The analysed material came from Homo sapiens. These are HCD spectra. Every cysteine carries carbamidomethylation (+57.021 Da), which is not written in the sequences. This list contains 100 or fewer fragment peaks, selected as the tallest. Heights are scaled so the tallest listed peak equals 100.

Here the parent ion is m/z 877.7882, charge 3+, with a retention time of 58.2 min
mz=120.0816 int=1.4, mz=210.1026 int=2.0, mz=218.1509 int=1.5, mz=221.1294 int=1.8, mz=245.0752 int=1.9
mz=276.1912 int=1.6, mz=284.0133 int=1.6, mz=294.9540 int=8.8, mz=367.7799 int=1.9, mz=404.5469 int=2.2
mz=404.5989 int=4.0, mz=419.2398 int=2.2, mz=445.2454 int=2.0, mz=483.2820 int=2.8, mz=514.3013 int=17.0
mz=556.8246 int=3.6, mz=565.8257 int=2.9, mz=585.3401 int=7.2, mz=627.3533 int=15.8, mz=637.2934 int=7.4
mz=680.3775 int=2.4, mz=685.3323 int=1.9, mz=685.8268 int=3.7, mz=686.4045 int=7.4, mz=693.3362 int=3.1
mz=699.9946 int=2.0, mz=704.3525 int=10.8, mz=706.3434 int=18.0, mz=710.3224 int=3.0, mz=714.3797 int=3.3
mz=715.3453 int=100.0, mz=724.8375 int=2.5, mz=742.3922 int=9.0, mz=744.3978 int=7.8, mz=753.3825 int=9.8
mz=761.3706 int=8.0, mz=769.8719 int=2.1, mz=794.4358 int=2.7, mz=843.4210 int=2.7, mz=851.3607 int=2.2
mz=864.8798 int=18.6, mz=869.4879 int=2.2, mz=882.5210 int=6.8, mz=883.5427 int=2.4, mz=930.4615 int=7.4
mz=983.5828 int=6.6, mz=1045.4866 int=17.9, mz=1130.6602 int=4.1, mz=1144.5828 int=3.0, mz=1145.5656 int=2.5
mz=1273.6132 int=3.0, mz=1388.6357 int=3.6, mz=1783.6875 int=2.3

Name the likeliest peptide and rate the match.
YVRPGLPVTFIDEVDSEEAPQAAK
Certainty: 0.99
Competing matches: none in contention

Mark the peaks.
imm F 120.08 | y2 218.15 | b3 419.24 | internal PVTF 445.25 | b9-H2O^2 483.28 | y5 514.30 | b10-H2O^2 556.82 | b10^2 565.83 | y6 585.34 | y12^2 637.29 | b6 686.40 | y7 714.38 | b13^2 744.40 | y8 843.42 | b8 882.52 | y9 930.46 | b9 983.58 | y10 1045.49 | b10 1130.66 | y12 1273.61 | y13 1388.64

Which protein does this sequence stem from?
Taperin (TPRN, Q4KMQ1), residues 448 to 471.

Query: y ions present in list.
y2, y5, y6, y7, y8, y9, y10, y12 and y13.